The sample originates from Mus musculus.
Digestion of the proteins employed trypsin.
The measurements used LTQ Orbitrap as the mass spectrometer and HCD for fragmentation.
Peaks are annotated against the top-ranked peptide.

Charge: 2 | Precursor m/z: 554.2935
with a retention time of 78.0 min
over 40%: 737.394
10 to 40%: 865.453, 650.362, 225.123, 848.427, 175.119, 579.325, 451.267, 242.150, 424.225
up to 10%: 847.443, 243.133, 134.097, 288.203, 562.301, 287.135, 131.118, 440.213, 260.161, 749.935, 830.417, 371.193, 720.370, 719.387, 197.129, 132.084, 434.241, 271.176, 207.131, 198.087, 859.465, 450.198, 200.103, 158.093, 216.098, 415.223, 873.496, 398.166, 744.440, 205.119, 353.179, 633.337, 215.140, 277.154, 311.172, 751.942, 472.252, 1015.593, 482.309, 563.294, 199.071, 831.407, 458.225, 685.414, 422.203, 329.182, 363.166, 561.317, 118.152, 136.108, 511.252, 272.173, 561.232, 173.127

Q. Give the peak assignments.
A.
158.093: y1-NH3
175.119: y1
198.087: internal QS-H2O
200.103: internal AQ
215.140: a2
216.098: internal QS
225.123: b2-H2O
242.150: internal LQ
243.133: b2
271.176: y2-NH3
277.154: internal YL
287.135: internal QSA
288.203: y2
311.172: internal LQS-H2O
329.182: internal LQS
353.179: b3-H2O
363.166: internal AQY
371.193: b3
424.225: y7-H2O++
434.241: y3-NH3
440.213: b4-H2O
450.198: internal SAQY
451.267: y3
458.225: b4
511.252: b5-H2O
561.317: y4-H2O
562.301: y4-NH3
579.325: y4
633.337: y5-NH3
650.362: y5
719.387: y6-H2O
720.370: y6-NH3
737.394: y6
847.443: y7-H2O
848.427: y7-NH3
865.453: y7

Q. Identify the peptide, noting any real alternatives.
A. [Acetyl]-SLQSAQYLR, 99%

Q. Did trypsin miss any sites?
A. Missed sites: 0.

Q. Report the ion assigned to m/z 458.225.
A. The peak at m/z 458.225 is b4: the first 4 residues (SLQS), charge 1+.